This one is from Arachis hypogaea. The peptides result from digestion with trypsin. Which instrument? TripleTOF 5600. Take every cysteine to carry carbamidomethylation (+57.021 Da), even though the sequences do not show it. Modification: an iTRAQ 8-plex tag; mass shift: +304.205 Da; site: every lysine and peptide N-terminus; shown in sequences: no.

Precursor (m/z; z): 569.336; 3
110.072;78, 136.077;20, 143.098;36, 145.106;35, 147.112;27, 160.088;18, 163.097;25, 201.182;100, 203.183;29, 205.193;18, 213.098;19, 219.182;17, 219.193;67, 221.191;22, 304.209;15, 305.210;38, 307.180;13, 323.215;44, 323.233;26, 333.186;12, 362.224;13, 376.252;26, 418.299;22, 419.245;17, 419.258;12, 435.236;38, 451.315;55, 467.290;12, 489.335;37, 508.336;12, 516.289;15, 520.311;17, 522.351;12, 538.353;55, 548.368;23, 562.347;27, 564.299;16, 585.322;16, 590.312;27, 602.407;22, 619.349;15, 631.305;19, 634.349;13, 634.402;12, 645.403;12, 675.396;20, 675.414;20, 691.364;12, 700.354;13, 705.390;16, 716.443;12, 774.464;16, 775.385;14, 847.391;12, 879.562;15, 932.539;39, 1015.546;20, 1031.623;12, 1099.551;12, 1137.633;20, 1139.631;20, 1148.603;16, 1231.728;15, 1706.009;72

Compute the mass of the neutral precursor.
From (m/z − 1.00728) × 3 we get 1704.986 Da.

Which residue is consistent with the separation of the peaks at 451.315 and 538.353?
Gap of 87.038 observed, consistent with residue mass 87.032 for serine (S).

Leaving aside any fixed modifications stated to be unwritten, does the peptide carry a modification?
No, none to report.

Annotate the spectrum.
y1 +K 451.315; y2 +S 538.353; y3 +H 675.414; b1 +A 376.252; b2 +L 489.335; b6 932.539; b7 +V 1031.623; b9-H2O^2 619.349; p 1706.009; H immonium 110.072

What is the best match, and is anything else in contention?
ALLQSDVHSK, firm, 99%

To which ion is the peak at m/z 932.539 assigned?
It is b6 at m/z 932.539: the first 6 residues (ALLQSD), charge 1+.

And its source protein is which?
3'(2'),5'-bisphosphate nucleotidase (Ahy_B03g062042, A0A444ZSZ3), residues 96 to 105.